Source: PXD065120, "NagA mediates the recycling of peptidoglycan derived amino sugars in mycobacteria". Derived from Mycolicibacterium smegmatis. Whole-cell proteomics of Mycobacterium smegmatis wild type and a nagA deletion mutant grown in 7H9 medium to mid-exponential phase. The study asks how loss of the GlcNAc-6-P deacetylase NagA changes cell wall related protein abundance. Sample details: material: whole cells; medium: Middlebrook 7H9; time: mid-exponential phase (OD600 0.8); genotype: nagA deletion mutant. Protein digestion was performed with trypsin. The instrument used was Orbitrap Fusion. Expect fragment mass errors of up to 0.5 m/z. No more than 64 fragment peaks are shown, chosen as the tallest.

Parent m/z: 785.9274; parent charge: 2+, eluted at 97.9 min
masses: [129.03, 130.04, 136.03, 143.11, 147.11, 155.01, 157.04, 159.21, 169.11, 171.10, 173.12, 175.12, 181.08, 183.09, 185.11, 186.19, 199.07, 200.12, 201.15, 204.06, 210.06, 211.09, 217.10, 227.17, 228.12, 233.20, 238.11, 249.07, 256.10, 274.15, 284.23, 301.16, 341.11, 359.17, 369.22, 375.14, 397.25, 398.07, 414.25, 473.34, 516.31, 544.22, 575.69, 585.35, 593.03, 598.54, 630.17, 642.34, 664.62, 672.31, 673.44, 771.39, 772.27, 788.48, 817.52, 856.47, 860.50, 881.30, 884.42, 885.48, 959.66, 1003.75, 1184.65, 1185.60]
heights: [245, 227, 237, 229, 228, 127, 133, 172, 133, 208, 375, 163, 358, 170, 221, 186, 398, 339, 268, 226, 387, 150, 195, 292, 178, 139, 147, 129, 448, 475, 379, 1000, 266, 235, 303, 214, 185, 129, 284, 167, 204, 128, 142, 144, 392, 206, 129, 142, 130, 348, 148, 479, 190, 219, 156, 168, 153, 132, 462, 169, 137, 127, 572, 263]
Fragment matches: y1 147.11; y2 204.06; y3 301.16; y4 414.25; y7 788.48; y11 1184.65; y11++ 593.03; b2 217.10; b3 274.15; y4-NH3 397.25; y7-NH3 771.39; b2-H2O 199.07; b3-H2O 256.10; b4-H2O 369.22; a4 359.17; a6 585.35; a7 642.34; y7-NH3 isotope 772.27; y11 isotope 1185.60
Candidate: ESGLPEGLFQVLPGK, probability 0.99
Elemental formula: C72H115N17O22; Theoretical neutral mass: 1569.8403 Da; Cleavages seen: 8 of 14; From protein: Aldehyde dehydrogenase (MSMEG_2597, A0QVJ6)